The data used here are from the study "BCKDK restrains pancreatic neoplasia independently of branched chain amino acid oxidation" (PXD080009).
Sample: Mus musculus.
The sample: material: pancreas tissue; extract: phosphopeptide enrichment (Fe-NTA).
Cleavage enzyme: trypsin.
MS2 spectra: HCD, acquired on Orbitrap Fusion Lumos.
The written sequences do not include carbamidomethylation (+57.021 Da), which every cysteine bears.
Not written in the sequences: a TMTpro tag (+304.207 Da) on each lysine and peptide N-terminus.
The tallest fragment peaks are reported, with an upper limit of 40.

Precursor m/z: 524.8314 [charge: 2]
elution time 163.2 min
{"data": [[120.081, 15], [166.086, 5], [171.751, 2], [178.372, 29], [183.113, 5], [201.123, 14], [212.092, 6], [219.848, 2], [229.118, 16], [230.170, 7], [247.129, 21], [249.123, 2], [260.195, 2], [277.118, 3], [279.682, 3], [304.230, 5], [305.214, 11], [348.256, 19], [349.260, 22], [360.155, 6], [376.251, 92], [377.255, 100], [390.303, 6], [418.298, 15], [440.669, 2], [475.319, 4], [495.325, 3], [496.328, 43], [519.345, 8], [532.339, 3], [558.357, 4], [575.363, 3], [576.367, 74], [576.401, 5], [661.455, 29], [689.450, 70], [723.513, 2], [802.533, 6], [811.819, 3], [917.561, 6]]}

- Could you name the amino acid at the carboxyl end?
  Leucine or isoleucine, i.e. L/I.

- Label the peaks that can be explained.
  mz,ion
576.37,b3
689.45,b4
661.46,a4
247.13,y2
229.12,y2-H2O
418.30,b1
305.21,tag ion
519.35,b2
802.53,b5
917.56,b6
390.30,a1
558.36,b3-H2O

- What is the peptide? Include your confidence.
  LTGLLDL
Confidence: 98%